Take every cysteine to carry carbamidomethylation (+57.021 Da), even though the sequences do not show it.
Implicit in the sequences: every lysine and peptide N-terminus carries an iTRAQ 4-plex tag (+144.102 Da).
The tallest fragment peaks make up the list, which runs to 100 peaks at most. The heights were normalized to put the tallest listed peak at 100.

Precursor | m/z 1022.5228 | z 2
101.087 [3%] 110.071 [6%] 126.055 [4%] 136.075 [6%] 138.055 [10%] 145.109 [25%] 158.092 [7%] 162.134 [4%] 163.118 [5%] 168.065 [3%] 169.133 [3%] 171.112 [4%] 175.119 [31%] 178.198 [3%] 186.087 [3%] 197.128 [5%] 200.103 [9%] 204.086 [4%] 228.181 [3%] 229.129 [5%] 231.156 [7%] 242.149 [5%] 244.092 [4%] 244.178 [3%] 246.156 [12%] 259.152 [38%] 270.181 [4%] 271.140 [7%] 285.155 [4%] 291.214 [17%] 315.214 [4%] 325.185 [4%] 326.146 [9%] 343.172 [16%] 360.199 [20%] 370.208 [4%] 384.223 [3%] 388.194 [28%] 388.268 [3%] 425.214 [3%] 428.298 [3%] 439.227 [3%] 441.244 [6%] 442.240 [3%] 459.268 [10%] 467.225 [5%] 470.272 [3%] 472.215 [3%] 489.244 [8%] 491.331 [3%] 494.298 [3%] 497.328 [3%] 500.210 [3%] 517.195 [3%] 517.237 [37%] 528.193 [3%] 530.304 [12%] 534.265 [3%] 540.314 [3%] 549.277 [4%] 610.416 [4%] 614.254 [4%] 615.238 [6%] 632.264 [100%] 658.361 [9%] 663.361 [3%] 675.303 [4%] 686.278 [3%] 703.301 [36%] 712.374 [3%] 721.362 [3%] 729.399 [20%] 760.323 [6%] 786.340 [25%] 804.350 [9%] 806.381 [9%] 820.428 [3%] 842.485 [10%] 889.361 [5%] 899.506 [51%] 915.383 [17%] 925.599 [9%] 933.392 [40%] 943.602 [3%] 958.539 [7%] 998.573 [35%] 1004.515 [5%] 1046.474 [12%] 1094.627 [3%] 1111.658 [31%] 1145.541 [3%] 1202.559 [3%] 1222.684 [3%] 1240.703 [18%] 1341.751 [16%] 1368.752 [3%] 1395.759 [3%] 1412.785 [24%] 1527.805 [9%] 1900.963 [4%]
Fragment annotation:
175.12 → y1
246.16 → y2
360.20 → y3
459.27 → y4
530.30 → y5
658.36 → y6
729.40 → y7
842.49 → y8
899.51 → y9
998.57 → y10
1111.66 → y11
1240.70 → y12
1341.75 → y13
1412.79 → y14
1527.81 → y15
259.15 → b1
388.19 → b2
517.24 → b3
632.26 → b4
703.30 → b5
804.35 → b6
933.39 → b7
1046.47 → b8
1145.54 → b9
1202.56 → b10
158.09 → y1-17
229.13 → y2-17
343.17 → y3-17
442.24 → y4-17
712.37 → y7-17
1094.63 → y11-17
1222.68 → y12-18
1395.76 → y14-17
500.21 → b3-17
614.25 → b4-18
615.24 → b4-17
686.28 → b5-17
786.34 → b6-18
915.38 → b7-18
231.16 → a1
489.24 → a3
675.30 → a5
171.11 → internal GL
186.09 → internal NA
200.10 → internal AQ
242.15 → internal GLA
270.18 → internal LVG
271.14 → internal AQA
285.16 → internal AVN
370.21 → internal GLAQ
384.22 → internal LAQA
145.11 → intact tag
Proposed peptide: NEEDATELVGLAQAVNAR
Probability: 0.99
Also possible: none
Mods: only the fixed ones | Formula: C82[13C]3H142N25[15N]O32 | Calculated mass: 2043.0354 Da | Precursor error: -2.2 ppm | Matched intensity: 79% | Backbone bonds with an ion: 17 of 17 | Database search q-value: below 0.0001 | Protein match: Ubiquitin-like modifier-activating enzyme 1 (Uba1, Q02053) | Taxon: Mus musculus | Precursor neutral mass: 2043.031 Da | Order not fixed by the main ion series: none

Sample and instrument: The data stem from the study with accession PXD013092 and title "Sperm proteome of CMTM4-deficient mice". organism=Mus musculus. The sample: material: sperm; itraq mix: Cmtm4 knockout and wild type. The digesting enzyme was trypsin. Measurements were performed with Q Exactive as the instrument.